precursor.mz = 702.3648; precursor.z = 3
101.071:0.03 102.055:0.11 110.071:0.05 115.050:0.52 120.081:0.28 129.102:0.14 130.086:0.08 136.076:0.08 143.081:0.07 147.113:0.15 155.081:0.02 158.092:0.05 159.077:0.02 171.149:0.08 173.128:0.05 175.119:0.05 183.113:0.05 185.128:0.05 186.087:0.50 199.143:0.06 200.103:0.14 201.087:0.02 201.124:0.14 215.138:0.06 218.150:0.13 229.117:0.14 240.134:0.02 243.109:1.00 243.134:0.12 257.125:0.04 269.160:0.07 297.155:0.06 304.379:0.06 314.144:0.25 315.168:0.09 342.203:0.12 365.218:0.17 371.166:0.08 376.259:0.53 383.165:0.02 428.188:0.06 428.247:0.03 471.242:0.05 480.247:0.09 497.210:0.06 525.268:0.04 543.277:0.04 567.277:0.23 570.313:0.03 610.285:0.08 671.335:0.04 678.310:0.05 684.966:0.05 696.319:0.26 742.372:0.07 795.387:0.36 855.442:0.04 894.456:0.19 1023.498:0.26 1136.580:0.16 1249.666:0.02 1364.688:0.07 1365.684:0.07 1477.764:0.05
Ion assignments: 147.113 [y1+ +K], 218.150 [y2+ +A], 365.218 [y3+ +F], 183.113 [y3++], 480.247 [y4+ +D], 567.277 [y5+ +S], 696.319 [y6+ +E], 795.387 [y7+ +V], 894.456 [y8+ +V], 1023.498 [y9+ +E], 1136.580 [y10+ +L], 1249.666 [y11+ +I], 1364.688 [y12+ +D], 1477.764 [y13+ +I], 115.050 [b1+ +[Carbamyl]-A], 186.087 [b2+ +A], 243.109 [b3+ +G], 314.144 [b4+ +A], 371.166 [b5+ +G], 428.188 [b6+ +G], 129.102 [y1-H2O+], 130.086 [y1-NH3+], 201.124 [y2-NH3+], 678.310 [y6-H2O+], 497.210 [b7-H2O+], 158.092 [a2+], 171.149 [VV-CO internal], 199.143 [VV internal], 200.103 [AGA internal], 215.138 [LE-CO internal], 229.117 [ID internal], 243.134 [LE internal], 257.125 [AGAG internal], 315.168 [GGSI internal], 342.203 [IID internal], 471.242 [DILE internal], 102.055 [imm(E)], 120.081 [imm(F)], 1365.684 [y12+ M+1]
Candidates: {"[Carbamyl]-AAGAGGSIIDILEVVESDFAK": "fairly high, 90%"}
Modifications: carbamylation on the N-terminus | Bonds covered: 19 of 20 | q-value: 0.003

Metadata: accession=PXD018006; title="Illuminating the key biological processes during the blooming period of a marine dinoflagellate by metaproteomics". Sample from Prorocentrum donghaiense. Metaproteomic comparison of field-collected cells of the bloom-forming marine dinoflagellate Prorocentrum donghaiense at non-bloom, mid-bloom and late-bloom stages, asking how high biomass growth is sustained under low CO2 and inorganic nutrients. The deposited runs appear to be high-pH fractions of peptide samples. Sample details: material: cells (field phytoplankton); setting: coastal sea, dinoflagellate bloom area; extract: tryptic peptides, high-pH reversed-phase fraction. The enzyme used for digestion was trypsin. Fragmentation was carried out by HCD, with Q Exactive HF as the instrument.